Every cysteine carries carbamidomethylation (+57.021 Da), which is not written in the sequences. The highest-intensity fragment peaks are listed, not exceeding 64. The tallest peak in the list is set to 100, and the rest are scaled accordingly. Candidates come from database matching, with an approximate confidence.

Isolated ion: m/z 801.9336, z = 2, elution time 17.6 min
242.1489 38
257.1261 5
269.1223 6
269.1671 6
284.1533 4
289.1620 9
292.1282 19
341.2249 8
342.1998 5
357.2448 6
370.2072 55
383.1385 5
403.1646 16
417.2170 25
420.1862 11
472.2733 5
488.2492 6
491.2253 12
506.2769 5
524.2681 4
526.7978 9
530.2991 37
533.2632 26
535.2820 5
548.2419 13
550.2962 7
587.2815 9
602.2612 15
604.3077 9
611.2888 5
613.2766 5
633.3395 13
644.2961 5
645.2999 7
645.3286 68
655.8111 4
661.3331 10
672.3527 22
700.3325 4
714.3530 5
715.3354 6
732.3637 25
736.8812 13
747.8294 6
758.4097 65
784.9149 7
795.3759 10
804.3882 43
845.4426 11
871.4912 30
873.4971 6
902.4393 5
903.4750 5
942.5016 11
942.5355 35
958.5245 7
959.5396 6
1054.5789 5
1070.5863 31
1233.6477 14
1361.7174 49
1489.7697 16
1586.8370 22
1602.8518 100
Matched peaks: 289.1620 [y2] | 417.2170 [y3] | 530.2991 [y4] | 645.3286 [y5] | 758.4097 [y6] | 871.4912 [y7] | 942.5355 [y8] | 1070.5863 [y9] | 1233.6477 [y10] | 1361.7174 [y11] | 1489.7697 [y12] | 242.1489 [b2] | 370.2072 [b3] | 533.2632 [b4] | 661.3331 [b5] | 732.3637 [b6] | 845.4426 [b7] | 958.5245 [b8] | 526.7978 [y9-H2O++] | 672.3527 [y11-H2O++] | 736.8812 [y12-NH3++] | 644.2961 [b5-NH3] | 714.3530 [b6-H2O] | 715.3354 [b6-NH3] | 1602.8518 [precursor] | 292.1282 [int. QY] | 342.1998 [int. LID] | 420.1862 [int. QQY] | 491.2253 [int. QYQA] | 548.2419 [int. QQYQ]
Suggested sequence: IQQYQALIDLQNR (0.99)
Modifications: none
Monoisotopic mass: 1601.8526 Da
Precursor error: +0.1 ppm
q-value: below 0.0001
Source protein: Protein PDC2 (PDC2, P32896)
Organism: Saccharomyces cerevisiae
Observed mass: 1601.853 Da

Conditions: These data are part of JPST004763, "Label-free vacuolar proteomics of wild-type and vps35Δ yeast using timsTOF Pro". The origin of the sample is Saccharomyces cerevisiae. Experimental condition: strain: BY4741; material: isolated vacuoles; genotype: vps35 deletion; time: stationary phase. The proteins underwent trypsin digestion. MS used: timsTOF Pro.